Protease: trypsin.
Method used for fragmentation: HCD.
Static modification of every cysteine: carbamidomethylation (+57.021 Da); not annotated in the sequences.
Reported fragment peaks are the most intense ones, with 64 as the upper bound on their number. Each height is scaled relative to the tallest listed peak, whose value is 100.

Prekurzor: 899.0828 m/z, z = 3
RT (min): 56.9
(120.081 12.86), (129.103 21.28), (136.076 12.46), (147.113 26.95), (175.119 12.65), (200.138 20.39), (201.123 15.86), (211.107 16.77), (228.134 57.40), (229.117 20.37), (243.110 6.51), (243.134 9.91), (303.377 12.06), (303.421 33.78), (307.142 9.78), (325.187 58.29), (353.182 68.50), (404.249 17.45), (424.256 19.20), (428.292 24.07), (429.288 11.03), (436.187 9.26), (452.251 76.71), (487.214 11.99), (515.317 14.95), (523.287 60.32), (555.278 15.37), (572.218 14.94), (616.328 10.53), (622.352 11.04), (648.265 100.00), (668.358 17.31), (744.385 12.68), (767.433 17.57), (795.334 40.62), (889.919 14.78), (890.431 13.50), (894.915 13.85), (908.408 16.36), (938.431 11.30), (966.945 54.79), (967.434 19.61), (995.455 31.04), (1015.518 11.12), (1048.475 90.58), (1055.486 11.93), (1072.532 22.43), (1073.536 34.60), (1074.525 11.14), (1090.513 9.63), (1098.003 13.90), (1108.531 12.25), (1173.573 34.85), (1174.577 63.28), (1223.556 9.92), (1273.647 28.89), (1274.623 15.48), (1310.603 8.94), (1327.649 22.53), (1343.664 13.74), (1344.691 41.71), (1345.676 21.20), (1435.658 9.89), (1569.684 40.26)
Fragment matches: 129.103: y1-H2O, 136.076: imm(Y), 147.113: y1, 201.123: a2, 211.107: b2-H2O, 229.117: b2, 404.249: y4, 616.328: y6, 894.915: y16 2+, 938.431: y17 2+, 966.945: y18 2+, 1048.475: y19 2+, 1098.003: y20 2+
Peptide: IDASNVYGSSEEEEDNLRAPDGSLK
Match probability: 0.90
Next best: nothing close
Modified residues: none | Formula: C111H175N31O47 | Monoisotopic mass: 2694.2257 Da | Precursor error: +0.3 ppm | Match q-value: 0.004 | Measured neutral mass: 2694.227 Da | Specificity: one end was not made by the enzyme | Order taken from the database: I1-D2, A3-N5, S10-A19, P20-D21, G22-L24